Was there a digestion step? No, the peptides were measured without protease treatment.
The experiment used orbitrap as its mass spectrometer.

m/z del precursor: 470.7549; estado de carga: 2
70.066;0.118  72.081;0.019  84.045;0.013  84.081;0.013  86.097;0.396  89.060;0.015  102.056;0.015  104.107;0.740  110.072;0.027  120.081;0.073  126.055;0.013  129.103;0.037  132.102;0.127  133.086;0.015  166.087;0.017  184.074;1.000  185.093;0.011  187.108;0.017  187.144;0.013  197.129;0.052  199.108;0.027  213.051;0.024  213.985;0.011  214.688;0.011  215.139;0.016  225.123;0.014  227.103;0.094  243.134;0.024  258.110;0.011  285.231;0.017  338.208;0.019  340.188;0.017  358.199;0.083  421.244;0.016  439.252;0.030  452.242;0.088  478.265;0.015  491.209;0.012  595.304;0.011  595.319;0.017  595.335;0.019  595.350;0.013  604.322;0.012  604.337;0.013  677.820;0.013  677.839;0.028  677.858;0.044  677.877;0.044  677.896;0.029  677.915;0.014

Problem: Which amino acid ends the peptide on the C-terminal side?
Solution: Leucine or isoleucine, L/I.

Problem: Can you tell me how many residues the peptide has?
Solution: 9 residues.

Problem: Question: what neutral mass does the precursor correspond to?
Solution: Using (m/z − 1.00728) × 2, the mass is 939.495 Da.

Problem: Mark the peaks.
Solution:
* 70.066 = imm. P
* 84.045 = a1
* 86.097 = imm. L/I
* 102.056 = imm. E
* 132.102 = y1
* 197.129 = a2
* 225.123 = b2
* 243.134 = y2-H2O
* 338.208 = b3
* 340.188 = y3-H2O
* 358.199 = y3
* 421.244 = b4-H2O
* 439.252 = b4
* 478.265 = b5-H2O

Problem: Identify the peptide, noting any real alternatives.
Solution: (-17.03)-QLLTGSPEL
Confidence: almost certain
Lower-ranked matches: -

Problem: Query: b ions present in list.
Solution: b2, b3 and b4.

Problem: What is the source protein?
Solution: m7GpppX diphosphatase (DCPS, Q96C86), residues 96 to 104.